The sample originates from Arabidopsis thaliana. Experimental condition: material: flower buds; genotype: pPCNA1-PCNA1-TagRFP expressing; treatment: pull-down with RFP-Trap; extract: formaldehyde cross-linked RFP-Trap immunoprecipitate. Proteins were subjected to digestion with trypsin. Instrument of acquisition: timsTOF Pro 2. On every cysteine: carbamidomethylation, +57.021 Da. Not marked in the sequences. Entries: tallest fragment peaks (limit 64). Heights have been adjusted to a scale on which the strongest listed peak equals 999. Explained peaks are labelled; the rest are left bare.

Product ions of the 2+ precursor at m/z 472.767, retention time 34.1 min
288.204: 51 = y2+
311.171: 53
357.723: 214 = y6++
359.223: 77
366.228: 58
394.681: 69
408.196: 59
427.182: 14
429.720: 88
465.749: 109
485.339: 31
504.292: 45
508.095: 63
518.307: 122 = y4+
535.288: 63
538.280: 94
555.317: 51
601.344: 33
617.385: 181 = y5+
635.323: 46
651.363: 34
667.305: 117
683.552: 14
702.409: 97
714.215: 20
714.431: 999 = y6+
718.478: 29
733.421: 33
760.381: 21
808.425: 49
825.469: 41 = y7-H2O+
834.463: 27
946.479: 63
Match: TEPVMVLR - very high, 98%
PTMs: none
Molecular formula: C41H73N11O12S
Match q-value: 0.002
Neutral mass: 943.519 Da